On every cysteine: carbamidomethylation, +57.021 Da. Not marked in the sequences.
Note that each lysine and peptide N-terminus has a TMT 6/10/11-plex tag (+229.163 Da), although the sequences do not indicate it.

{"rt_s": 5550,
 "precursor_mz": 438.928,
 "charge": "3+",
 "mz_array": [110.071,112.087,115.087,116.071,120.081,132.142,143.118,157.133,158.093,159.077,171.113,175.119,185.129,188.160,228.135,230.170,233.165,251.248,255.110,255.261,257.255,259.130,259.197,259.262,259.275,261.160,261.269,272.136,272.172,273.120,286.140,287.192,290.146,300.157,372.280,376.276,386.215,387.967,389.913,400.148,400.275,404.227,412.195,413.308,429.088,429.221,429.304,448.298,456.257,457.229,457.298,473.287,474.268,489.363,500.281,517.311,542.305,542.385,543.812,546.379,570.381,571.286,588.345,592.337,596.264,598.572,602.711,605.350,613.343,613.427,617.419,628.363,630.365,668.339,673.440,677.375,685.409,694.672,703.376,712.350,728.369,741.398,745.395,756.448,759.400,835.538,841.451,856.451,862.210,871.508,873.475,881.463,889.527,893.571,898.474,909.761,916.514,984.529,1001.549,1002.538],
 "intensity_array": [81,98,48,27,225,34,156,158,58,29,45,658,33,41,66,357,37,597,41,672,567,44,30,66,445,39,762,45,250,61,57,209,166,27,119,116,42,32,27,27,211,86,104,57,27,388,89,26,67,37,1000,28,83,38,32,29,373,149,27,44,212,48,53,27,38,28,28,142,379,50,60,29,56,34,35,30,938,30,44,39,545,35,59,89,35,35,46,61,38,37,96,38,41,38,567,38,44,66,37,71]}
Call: GLGLDAIRDR (confident, 99%)
Modified residues: only the fixed ones | Calculated monoisotopic mass: 1313.7618 Da | Explained intensity: 54% | Backbone bonds with an ion: 8 of 9 | Protein's organism: Mytilus galloprovincialis | Neutral mass: 1313.762 Da
What each peak is:
* 112.087 = immonium R-NH3
* 143.118 = int. LG-CO
* 157.133 = int. AI-CO
* 158.093 = y1-NH3
* 171.113 = int. LG
* 175.119 = y1
* 185.129 = int. AI
* 230.170 = tag ion
* 259.197 = a1
* 272.136 = y2-H2O
* 273.120 = y2-NH3
* 286.140 = int. GLD
* 287.192 = b1
* 290.146 = y2
* 300.157 = int. LDA
* 372.280 = a2
* 400.275 = b2
* 429.221 = y3-NH3
* 429.304 = a3
* 456.257 = int. DAIR
* 457.298 = b3
* 542.305 = y4-NH3
* 542.385 = a4
* 570.381 = b4
* 613.343 = y5-NH3
* 630.365 = y5
* 685.409 = b5
* 728.369 = y6-NH3
* 745.395 = y6
* 756.448 = b6
* 841.451 = y7-NH3
* 898.474 = y8-NH3

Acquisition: In terms of species, the sample is from Mytilus galloprovincialis. Conditions of this sample: run type: fraction series; material: gills; mixed conditions: control, solvent control (acetone) and TDCPP 10 µg/L at 7 and 28 days; extract: high pH reversed-phase peptide fraction; fraction: fraction 5. Peptides were produced with trypsin as the protease. Run on LTQ Orbitrap Elite.